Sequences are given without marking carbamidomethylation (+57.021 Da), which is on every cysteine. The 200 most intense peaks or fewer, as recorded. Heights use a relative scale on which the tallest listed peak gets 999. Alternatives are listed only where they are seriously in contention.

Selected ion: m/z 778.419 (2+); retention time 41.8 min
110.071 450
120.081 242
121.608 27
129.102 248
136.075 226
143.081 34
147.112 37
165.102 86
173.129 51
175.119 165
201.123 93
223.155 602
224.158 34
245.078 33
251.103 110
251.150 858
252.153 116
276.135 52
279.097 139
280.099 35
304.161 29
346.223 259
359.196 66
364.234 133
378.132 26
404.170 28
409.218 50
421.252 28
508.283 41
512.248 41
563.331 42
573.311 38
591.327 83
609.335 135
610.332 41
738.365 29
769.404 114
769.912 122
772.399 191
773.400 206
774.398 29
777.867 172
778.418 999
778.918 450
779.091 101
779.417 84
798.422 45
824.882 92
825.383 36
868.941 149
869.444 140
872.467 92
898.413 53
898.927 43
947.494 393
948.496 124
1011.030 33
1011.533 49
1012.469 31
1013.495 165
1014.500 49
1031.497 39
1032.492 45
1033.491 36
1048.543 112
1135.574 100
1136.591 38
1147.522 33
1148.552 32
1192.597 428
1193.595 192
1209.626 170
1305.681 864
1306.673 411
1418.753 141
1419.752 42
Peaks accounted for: 110.071 immonium H, 120.081 immonium F, 175.119 y(1), 223.155 a(2), 224.158 a(2) iso1, 251.150 b(2), 252.153 b(2) iso1, 276.135 internal-GFA, 346.223 b(3)-H2O, 364.234 b(3), 421.252 b(4), 508.283 b(5), 563.331 y(5), 591.327 b(6)-H2O, 609.335 b(6), 769.404 p-H2O++, 769.912 p-H2O++ iso1, 778.418 p++, 778.918 p++ iso1, 779.417 p++ iso2, 947.494 y(9), 948.496 y(9) iso1, 1048.543 y(10), 1135.574 y(11), 1192.597 y(12), 1193.595 y(12) iso1, 1305.681 y(13), 1418.753 y(14), 1419.752 y(14) iso1
Plausible peptides:
#1 HLLGSTPGTEGFALR | very high
Modifications: none
Formula: C69H110N20O21
Calculated mass: 1554.8154 Da
Share of listed intensity explained: 65%
Bond coverage: 8 of 14
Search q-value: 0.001
Protein: Iron-sulfur cluster assembly accessory protein (FRAAL6802, Q0RAW5)
Organism: Frankia alni
Measured neutral mass: 1554.823 Da

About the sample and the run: The sample originates from Frankia alni. The sample: strain: ACN14a. Enzyme used for proteolysis: trypsin. Instrument of acquisition: Q Exactive HF.